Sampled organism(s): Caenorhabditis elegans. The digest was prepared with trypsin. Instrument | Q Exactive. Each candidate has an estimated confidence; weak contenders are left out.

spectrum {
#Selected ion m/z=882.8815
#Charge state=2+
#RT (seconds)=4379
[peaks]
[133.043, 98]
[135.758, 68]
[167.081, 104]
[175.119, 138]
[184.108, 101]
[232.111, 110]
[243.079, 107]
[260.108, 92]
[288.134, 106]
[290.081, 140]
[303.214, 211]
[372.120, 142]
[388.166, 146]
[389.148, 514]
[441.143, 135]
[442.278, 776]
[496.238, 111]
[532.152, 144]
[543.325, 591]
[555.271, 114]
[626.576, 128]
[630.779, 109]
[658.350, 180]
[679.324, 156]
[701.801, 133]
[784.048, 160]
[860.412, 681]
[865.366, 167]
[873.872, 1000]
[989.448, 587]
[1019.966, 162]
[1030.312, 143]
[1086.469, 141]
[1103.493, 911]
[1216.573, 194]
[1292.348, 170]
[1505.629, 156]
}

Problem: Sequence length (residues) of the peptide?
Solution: The peptide has 15 residues.

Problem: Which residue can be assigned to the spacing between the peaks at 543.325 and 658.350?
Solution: The distance between the peaks is 115.025, which fits the residue mass of aspartate (D), 115.027.

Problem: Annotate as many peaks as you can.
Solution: y1 175.119, y4 442.278, y5 543.325, y6 658.350, y8 860.412, y9 989.448, y10 1103.493, y11 1216.573, y13 1505.629, b2 260.108, b3 389.148, y10-NH3 1086.469, b2-NH3 243.079, b3-NH3 372.120, b4-NH3 532.152, a2 232.111, precursor-H2O 2+ 873.872, EC(+57.02) internal 290.081, C(+57.02)LN internal 388.166, Imm-C(cam) 133.043

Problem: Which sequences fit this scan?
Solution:
1. QMEC(+57.02)LNESDDTPLGR (0.99)

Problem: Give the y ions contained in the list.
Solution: y1, y4, y5, y6, y8, y9, y10, y11 and y13.